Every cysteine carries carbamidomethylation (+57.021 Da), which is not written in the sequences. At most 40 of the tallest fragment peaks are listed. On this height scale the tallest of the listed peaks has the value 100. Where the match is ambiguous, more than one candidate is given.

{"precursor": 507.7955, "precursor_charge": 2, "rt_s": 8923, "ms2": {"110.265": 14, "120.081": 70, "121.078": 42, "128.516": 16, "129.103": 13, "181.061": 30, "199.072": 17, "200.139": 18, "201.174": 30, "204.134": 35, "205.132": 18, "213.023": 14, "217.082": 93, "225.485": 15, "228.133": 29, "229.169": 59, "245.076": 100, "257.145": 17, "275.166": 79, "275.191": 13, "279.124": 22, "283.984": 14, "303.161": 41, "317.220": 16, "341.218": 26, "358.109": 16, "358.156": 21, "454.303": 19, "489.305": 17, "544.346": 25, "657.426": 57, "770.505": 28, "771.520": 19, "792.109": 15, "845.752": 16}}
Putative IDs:
1. DEIINLLGK [0.99]
Modified residues: none; Formula: C45H79N11O15; Mass error: +0.7 ppm; Backbone bonds with an ion: 5 of 8; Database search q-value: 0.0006; Measured neutral mass: 1013.576 Da; Residues the ladder does not order: D1-E2, N5-L6, G8-K9
Fragment matches: 204.134 y2; 317.220 y3; 544.346 y5; 657.426 y6; 770.505 y7; 245.076 b2; 358.156 b3; 129.103 y1-H2O; 217.082 a2; 341.218 int(IIN); 454.303 int(IINL)

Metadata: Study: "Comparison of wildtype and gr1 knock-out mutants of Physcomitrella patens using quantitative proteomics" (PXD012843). The sample analysed here came from Physcomitrium patens. 15N metabolic labelling of protonema, mill homogenisation, SDS extraction, FASP tryptic digestion; nanoLC C18 50 cm gradient on Q Exactive Plus, positive mode, top-12 HCD data-dependent acquisition. Sample details: material: protonema; treatment: low light; mixed genotypes: wild type background (plastid roGFP2 sensor line) and gr1 knockout. The sample was digested using trypsin. Ion dissociation was performed by HCD.